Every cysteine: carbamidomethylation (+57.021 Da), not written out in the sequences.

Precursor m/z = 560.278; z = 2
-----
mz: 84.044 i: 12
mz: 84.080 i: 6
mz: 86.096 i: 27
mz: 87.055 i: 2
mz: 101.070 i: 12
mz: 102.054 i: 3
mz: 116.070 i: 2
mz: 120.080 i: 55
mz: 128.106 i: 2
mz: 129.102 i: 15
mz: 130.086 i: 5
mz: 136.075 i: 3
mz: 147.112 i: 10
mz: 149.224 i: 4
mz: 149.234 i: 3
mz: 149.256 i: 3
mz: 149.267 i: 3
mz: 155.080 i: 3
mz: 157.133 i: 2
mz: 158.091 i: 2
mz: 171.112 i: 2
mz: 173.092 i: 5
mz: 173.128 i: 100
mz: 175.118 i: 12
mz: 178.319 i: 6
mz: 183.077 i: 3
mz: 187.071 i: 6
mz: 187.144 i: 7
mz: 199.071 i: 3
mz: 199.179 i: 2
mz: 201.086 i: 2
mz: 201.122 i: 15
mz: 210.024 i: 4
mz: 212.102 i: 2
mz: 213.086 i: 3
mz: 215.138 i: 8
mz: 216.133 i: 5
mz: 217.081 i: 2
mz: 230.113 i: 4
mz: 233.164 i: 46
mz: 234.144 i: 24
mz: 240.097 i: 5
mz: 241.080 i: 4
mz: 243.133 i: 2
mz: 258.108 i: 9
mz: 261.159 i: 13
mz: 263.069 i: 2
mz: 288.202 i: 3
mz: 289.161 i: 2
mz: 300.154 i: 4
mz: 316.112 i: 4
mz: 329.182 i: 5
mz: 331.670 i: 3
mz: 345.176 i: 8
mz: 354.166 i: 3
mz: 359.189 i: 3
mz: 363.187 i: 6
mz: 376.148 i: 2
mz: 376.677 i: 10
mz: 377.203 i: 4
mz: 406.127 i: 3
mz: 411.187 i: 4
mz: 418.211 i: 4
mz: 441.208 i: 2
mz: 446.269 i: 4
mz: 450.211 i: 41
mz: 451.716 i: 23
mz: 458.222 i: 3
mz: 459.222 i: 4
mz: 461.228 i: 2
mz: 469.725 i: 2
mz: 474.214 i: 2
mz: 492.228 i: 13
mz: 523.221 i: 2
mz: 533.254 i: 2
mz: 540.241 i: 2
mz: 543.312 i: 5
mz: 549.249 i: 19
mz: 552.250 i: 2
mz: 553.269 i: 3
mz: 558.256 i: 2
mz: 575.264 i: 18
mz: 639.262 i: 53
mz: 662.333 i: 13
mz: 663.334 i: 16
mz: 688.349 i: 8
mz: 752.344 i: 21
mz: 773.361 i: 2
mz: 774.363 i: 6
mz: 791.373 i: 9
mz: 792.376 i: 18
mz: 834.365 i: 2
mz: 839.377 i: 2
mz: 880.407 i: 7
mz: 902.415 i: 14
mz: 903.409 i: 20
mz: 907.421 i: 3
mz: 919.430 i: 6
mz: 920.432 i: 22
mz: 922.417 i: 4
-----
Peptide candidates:
1. SIQELGEESK - 0.99
Modifications: none; Calculated monoisotopic mass: 1118.5455 Da; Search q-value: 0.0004; Neutral mass: 1118.541 Da; Order taken from the database: S1-I2
Labelled peaks: 147.112 [y1], 234.144 [y2], 363.187 [y3], 492.228 [y4], 549.249 [y5], 662.333 [y6], 331.670 [y6^2], 791.373 [y7], 919.430 [y8], 201.122 [b2], 329.182 [b3], 458.222 [b4], 129.102 [y1-H2O], 130.086 [y1-NH3], 216.133 [y2-H2O], 345.176 [y3-H2O], 474.214 [y4-H2O], 773.361 [y7-H2O], 173.128 [a2], 300.154 [int(ELG)], 316.112 [int(GEE)], 84.044 [imm(E-H2O)], 84.080 [imm(K-NH3)], 86.096 [imm(L/I)], 101.070 [imm(Q)], 102.054 [imm(E)]

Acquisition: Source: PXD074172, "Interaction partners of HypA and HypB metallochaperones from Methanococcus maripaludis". In terms of species, the sample is from Methanococcus maripaludis. The study identifies proteins that interact with the nickel metallochaperones HypA and HypB in the methanogen Methanococcus maripaludis. Strep-tagged HypA or HypB was overexpressed in M. maripaludis and affinity purified, and co-purifying proteins were identified by LC-MS/MS. Sample conditions: material: Strep-Tactin affinity-purified protein complexes. Protein cleavage by trypsin. The instrument was Orbitrap Fusion Lumos.